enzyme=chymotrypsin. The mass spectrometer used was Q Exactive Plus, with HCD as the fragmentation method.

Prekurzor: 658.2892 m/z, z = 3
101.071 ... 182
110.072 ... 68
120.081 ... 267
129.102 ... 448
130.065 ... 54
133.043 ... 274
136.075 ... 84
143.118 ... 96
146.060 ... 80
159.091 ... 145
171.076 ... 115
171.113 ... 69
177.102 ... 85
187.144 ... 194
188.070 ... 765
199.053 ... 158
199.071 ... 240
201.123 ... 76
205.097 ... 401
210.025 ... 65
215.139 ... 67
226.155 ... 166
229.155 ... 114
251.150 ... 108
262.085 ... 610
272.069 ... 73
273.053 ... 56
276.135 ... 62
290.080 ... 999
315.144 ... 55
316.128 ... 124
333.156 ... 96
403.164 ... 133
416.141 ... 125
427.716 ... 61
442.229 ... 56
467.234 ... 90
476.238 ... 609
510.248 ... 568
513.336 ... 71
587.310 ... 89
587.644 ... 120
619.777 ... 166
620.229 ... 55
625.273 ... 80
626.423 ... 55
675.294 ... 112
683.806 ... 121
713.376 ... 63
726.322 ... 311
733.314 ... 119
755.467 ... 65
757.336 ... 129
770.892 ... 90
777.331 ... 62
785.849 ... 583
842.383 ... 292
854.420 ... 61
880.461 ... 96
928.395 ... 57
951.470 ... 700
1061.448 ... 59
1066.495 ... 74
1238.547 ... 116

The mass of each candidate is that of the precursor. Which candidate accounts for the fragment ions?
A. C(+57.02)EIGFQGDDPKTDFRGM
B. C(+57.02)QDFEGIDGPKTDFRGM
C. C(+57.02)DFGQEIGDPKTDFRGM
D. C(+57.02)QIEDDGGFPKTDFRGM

The answer is A, C(+57.02)EIGFQGDDPKTDFRGM.

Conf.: near certain
Explained peaks: immonium Q 101.071; immonium F 120.081; a(1) 133.043; internal-IG-CO 143.118; internal-IG 171.113; internal-GF-CO 177.102; internal-GF 205.097; internal-PK 226.155; a(2) 262.085; b(2)-H2O 272.069; internal-FQ 276.135; b(2) 290.080; internal-GFQ 333.156; b(3) 403.164; internal-QGDD 416.141; y(7)++ 427.716; internal-DPKT 442.229; y(8)-H2O++ 467.234; y(8)++ 476.238; y(4) 510.248; y(11)++ 619.777; y(5) 625.273; y(12)-NH3++ 675.294; y(12)++ 683.806; y(6) 726.322; y(13)++ 757.336; y(14)-NH3++ 777.331; y(14)++ 785.849; y(15)++ 842.383; y(7) 854.420; y(8) 951.470; y(9) 1066.495; y(11) 1238.547